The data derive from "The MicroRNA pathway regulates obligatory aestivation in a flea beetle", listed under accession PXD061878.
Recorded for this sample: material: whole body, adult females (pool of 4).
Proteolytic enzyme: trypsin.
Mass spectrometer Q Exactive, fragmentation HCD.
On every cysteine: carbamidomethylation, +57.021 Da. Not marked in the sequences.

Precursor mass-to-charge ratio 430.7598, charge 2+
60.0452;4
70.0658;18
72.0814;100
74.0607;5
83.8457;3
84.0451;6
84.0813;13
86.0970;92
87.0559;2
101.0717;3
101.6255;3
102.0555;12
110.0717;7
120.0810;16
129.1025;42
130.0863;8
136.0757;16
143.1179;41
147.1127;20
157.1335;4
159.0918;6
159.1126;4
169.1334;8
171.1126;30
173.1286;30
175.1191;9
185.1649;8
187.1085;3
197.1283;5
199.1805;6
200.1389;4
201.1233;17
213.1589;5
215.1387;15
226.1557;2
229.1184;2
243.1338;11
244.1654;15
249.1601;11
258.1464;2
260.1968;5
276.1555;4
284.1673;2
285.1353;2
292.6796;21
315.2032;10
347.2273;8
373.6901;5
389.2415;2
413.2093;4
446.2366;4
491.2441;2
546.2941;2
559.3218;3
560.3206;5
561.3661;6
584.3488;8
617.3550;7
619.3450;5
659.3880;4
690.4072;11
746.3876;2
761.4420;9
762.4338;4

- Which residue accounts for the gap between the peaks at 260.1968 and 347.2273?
  The match is serine (S): gap 87.0305, residue mass 87.0320.

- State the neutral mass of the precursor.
  M = (m/z − 1.00728) × 2 = 859.505 Da.

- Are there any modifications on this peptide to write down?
  The answer is no.

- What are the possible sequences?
    VAETLSLK, probability 0.99

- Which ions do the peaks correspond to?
  72.0814 = imm V, 86.0970 = imm L/I, 129.1025 = y1-H2O, 143.1179 = a2, 171.1126 = b2, 173.1286 = internal LS-CO, 147.1127 = y1, 201.1233 = internal LS, 215.1387 = internal TL, 84.0813 = imm K-NH3, 102.0555 = imm E, 690.4072 = y6, 761.4420 = y7, 130.0863 = y1-NH3, 347.2273 = y3, 561.3661 = y5, 84.0451 = imm E-H2O, 260.1968 = y2, 197.1283 = internal TL-H2O, 74.0607 = imm T, 60.0452 = imm S

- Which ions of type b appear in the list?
  b2.

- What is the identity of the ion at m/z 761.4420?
  Identity of m/z 761.4420: y7 - the last 7 residues (AETLSLK), charge 1+.

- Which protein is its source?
  Signal transducer and activator of transcription (PSYICH_LOCUS9537, A0A9P0CTA4), residues 511 to 518.